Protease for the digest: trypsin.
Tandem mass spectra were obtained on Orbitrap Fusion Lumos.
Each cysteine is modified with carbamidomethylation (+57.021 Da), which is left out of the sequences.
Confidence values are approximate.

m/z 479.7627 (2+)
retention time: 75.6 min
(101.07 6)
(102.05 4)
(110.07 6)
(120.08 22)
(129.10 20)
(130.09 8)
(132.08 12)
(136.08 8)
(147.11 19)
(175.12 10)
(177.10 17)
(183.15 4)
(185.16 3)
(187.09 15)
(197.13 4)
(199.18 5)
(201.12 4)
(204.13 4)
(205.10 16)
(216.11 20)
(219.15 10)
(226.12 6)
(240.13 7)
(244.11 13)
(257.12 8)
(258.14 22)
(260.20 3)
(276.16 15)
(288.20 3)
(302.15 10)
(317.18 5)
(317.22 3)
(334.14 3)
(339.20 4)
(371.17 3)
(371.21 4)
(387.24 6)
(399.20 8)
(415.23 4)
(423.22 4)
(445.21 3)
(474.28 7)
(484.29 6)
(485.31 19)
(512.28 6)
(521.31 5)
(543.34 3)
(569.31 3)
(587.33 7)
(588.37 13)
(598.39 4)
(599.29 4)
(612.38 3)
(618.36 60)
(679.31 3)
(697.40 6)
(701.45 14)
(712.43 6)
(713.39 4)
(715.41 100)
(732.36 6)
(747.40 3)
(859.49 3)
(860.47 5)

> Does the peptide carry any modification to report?
No reportable modification.

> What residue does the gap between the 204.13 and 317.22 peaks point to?
The peaks are 113.09 apart, matching leucine or isoleucine (L/I) with residue mass 113.08.

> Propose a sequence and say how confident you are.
{"GWPPGFIGK": "confident"}

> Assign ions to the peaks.
Imm-F at 120.08, y1-H2O at 129.10, y1-NH3 at 130.09, y1 at 147.11, y2 at 204.13, a2 at 216.11, b2 at 244.11, int PGF at 302.15, y3 at 317.22, int PPGF at 399.20, int PGFI at 415.23, int PPGFI at 512.28, y5 at 521.31, int PPGFIG at 569.31, y6 at 618.36, y7 at 715.41

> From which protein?
DUF4776 domain-containing protein (g.28630, A0A1B6FYN2, Cuerna arida), residues 514 to 522.